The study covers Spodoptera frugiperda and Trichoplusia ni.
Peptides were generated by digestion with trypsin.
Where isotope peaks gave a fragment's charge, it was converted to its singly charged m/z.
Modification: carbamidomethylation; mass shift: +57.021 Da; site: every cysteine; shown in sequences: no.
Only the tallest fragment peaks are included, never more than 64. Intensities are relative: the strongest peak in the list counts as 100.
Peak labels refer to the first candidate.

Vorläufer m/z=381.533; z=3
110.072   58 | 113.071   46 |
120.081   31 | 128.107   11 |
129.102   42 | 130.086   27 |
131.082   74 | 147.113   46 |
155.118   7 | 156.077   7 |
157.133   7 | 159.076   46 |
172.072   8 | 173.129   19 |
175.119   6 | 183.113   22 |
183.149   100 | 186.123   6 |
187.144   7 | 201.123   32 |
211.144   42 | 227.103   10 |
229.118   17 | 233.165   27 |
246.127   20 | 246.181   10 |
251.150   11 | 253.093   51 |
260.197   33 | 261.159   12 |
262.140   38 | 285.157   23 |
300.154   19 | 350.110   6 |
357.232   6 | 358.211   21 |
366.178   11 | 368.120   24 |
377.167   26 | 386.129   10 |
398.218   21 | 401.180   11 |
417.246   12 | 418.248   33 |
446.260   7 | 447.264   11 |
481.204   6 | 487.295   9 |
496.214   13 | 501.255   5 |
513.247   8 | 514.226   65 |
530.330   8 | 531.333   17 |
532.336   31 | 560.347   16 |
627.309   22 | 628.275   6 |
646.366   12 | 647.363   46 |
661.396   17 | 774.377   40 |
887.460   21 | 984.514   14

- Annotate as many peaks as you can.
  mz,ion
147.113,y1 +K
262.140,y2 +D
377.167,y3 +D
514.226,y4 +H
627.309,y5 +I
774.377,y6 +F
887.460,y7 +L
984.514,y8 +P
159.076,b2 +GT
129.102,y1-H2O
130.086,y1-NH3
496.214,y4-H2O
131.082,a2
358.211,int(PLF)
366.178,int(IHD)
368.120,int(HDD)
398.218,int(FIH)
481.204,int(IHDD)
513.247,int(FIHD)
110.072,H immonium
120.081,F immonium

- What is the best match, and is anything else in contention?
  {"GTPLFIHDDK": "very high, 99%"}

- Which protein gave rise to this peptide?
  Hypoxia up-regulated protein 1 (LOC126910758, A0A9R0DNN6, Spodoptera frugiperda), residues 125 to 134; number of other genes with the same peptide: 1.

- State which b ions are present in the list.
  b2.

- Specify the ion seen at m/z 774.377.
  Peak m/z 774.377 -> y6: the last 6 residues (FIHDDK), charge 1+.